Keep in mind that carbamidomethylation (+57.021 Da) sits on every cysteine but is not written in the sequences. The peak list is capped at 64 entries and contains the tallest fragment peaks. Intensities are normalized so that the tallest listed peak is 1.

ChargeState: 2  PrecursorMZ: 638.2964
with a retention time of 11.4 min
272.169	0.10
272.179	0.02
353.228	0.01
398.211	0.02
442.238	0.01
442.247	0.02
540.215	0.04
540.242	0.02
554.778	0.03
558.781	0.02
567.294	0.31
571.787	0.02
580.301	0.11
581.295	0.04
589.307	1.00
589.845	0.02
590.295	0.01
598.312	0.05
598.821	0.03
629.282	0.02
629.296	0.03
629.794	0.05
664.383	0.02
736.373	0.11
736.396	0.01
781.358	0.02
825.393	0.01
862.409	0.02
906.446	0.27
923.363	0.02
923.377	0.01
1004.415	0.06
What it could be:
1) PVRPGGGDTS(+79.97)PR, probability 65%
Peak assignments: 589.307 = precursor-H3PO4++; 906.446 = b10-H3PO4; 736.373 = b8; 272.169 = y2; 1004.415 = b10; 540.215 = y4; 629.296 = precursor-H2O++; 540.242 = y10++; 923.363 = y9; 825.393 = y9-H3PO4; 442.238 = y4-H3PO4; 353.228 = b3

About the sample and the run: Origin (species): Homo sapiens. The peptides result from digestion with trypsin.